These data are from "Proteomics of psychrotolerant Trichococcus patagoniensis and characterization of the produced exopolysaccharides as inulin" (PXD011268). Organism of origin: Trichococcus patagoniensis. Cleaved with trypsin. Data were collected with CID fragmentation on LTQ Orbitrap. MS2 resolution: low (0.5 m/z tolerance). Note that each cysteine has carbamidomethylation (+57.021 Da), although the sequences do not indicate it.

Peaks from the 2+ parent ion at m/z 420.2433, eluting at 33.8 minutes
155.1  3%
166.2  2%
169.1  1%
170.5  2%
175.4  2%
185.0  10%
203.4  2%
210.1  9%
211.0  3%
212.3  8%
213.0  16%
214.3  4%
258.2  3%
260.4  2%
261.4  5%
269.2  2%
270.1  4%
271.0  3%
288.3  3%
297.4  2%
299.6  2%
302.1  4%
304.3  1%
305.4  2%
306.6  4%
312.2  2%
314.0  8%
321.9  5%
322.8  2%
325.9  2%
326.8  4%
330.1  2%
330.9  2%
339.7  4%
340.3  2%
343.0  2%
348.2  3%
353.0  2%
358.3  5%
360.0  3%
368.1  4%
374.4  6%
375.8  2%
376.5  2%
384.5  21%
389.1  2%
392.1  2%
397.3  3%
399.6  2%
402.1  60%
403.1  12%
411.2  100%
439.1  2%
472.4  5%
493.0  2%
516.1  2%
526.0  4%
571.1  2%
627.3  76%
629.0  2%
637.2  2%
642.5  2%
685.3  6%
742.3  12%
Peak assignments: 185.0 is a2, 213.0 is b2, 411.2 is prec-H2O++, 526.0 is y4, 627.3 is y5
Assignment: LVTGFFR
Certainty: likely, 75%
Runners-up: nothing close